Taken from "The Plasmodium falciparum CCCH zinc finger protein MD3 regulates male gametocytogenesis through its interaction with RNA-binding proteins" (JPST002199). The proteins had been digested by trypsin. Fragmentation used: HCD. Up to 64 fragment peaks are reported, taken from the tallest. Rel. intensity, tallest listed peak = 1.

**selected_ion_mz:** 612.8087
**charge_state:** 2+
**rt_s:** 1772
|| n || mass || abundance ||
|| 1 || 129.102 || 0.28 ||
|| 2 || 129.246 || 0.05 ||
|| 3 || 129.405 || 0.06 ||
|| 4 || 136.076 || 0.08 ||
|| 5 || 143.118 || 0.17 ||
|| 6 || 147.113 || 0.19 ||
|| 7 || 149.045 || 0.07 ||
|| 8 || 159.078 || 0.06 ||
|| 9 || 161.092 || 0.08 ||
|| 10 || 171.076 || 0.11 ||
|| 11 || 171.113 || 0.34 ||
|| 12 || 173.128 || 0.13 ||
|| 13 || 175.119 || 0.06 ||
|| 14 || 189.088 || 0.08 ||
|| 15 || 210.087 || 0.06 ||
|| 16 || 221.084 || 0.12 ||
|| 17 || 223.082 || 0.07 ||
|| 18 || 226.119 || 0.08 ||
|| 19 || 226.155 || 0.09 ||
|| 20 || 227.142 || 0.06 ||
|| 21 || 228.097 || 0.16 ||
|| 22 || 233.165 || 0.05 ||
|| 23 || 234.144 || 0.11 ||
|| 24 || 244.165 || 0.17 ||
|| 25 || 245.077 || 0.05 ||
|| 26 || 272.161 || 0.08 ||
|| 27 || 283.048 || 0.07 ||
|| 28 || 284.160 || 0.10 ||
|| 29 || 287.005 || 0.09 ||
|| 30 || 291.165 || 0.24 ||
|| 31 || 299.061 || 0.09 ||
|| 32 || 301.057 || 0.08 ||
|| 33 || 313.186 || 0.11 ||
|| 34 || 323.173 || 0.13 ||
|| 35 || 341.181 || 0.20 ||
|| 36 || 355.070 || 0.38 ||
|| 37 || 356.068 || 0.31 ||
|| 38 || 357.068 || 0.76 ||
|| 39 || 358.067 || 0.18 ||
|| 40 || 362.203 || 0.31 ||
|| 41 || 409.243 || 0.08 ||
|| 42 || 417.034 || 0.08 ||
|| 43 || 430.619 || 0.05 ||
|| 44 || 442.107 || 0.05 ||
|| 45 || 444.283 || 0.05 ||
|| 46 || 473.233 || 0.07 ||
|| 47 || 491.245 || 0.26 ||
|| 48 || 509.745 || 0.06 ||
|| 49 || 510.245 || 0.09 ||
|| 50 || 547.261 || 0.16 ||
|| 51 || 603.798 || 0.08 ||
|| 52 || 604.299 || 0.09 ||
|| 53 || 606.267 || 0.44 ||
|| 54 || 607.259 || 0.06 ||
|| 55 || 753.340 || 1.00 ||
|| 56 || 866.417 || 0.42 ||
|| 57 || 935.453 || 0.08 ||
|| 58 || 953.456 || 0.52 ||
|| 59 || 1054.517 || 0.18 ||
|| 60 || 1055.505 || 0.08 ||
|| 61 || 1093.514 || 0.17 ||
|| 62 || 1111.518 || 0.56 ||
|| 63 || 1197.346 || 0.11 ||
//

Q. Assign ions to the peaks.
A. 147.113 is y1 +K, 234.144 is y2 +S, 291.165 is y3 +G, 362.203 is y4 +A, 491.245 is y5 +E, 606.267 is y6 +D, 753.340 is y7 +F, 866.417 is y8 +L, 953.456 is y9 +S, 1054.517 is y10 +T, 1111.518 is y11 +G, 171.113 is b2 +IG, 272.161 is b3 +T, 129.102 is y1-H2O, 473.233 is y5-H2O, 935.453 is y9-H2O, 1093.514 is y11-H2O, 547.261 is y11-H2O²⁺, 341.181 is b4-H2O, 143.118 is a2, 244.165 is a3, 603.798 is parent-H2O²⁺, 604.299 is parent-NH3²⁺, 161.092 is internal TS-CO, 171.076 is internal TS-H2O, 189.088 is internal TS, 245.077 is internal DE

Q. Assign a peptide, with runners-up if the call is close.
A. IGTSLFDEAGSK
Posterior probability: 99%

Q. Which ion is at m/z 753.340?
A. It is y7 at m/z 753.340: the last 7 residues (FDEAGSK), charge 1+.